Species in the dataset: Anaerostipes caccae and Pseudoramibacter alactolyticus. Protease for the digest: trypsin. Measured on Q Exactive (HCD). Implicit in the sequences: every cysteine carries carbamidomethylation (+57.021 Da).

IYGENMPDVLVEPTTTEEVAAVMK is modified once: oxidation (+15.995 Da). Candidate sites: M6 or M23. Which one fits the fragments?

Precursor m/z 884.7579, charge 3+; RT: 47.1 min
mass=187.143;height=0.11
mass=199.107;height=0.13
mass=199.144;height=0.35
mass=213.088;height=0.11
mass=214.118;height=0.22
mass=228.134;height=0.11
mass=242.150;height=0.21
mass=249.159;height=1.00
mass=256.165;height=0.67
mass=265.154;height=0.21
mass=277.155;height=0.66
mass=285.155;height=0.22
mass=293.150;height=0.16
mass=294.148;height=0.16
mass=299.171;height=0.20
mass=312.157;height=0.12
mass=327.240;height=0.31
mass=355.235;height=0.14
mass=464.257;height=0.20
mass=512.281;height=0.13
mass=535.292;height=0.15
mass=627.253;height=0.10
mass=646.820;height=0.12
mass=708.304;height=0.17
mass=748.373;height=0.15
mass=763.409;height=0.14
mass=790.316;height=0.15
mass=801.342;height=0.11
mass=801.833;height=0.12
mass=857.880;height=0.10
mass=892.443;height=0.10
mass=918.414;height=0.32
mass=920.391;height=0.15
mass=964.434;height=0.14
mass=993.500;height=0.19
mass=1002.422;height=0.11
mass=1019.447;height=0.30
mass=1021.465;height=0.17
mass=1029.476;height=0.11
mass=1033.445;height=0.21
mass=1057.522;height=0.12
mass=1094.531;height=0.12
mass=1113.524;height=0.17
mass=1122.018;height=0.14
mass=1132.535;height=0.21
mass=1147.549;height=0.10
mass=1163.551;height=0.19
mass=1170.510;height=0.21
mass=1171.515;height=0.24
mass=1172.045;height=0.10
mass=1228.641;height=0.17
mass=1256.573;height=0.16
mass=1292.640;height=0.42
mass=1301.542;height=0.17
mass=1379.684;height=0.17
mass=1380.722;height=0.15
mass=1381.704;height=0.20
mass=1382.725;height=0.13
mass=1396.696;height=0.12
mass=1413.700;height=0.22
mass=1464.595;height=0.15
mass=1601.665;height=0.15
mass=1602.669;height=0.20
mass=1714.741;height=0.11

The residue carrying it is M23: IYGENMPDVLVEPTTTEEVAAVM(+15.99)K. Placement on M23 fits b9 at 1019.447, b10 at 1132.535 and y12 at 1292.640; placement on M6 does not.

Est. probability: 90%
Assigned peaks:
y2	294.148
y4	464.257
y5	535.292
y7	763.409
y8	892.443
y9	993.500
y10	1094.531
y12	1292.640
y12^2	646.820
b2	277.155
b6	708.304
b8	920.391
b9	1019.447
b10	1132.535
y12-CH4SO	1228.641
b9-NH3	1002.422
a2	249.159
int(VAA)	242.150
int(PDV)	312.157